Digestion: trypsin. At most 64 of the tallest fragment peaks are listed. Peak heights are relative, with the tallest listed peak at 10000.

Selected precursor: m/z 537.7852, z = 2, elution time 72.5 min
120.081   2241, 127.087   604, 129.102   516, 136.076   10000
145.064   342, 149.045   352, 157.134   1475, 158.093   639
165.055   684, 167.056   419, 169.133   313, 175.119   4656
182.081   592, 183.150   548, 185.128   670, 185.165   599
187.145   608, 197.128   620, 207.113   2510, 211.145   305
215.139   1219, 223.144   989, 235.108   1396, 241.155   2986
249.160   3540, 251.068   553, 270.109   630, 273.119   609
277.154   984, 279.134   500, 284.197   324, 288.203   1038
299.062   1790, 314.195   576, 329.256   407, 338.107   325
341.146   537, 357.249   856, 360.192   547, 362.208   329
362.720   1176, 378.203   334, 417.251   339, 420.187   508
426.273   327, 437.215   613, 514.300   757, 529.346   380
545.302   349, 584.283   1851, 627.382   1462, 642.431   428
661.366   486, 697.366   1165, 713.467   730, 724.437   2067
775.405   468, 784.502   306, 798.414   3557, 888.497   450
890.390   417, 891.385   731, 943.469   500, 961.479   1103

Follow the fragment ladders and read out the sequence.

In neutral form, the 2+ precursor at m/z 537.7852 has a mass of 1073.556 Da.

Beginning at water plus a proton (19.018), read the y ions from the C-terminus:
y1 175.119: +156.101 = R
y3 437.215: +262.096 = maybe D + F, or M + M; order not shown
y4 584.283: +147.068 = F
y5 697.366: +113.083 = L/I
y6 798.414: +101.048 = T
y7 961.479: +163.065 = Y
Between the last y ion and the whole peptide (MH+): 113.08 = L/I

The b-ion series, read from the N-terminus, with a start of 1.007 (one proton):
b2 277.154: +276.147 = maybe L/I + Y; order not shown
b3 378.203: +101.049 = T

Putting the steps together: LYTLF[gap 262.096]R. This is not a full sequence. Each L may be isoleucine.

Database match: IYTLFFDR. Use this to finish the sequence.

262.096 = FD (calculated 262.095)
Its calculated mass is 1073.555 Da, and the precursor gives 1073.556.

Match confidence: near certain
Assigned peaks: {"120.081": "imm. F", "136.076": "imm. Y", "158.093": "y1-17", "175.119": "y1", "187.145": "int. TL-28", "197.128": "int. TL-18", "215.139": "int. TL", "249.160": "a2", "273.119": "y2-17", "277.154": "b2", "360.192": "b3-18", "362.208": "int. TLF", "378.203": "b3", "420.187": "y3-17", "437.215": "y3", "584.283": "y4", "697.366": "y5", "798.414": "y6", "943.469": "y7-18", "961.479": "y7"}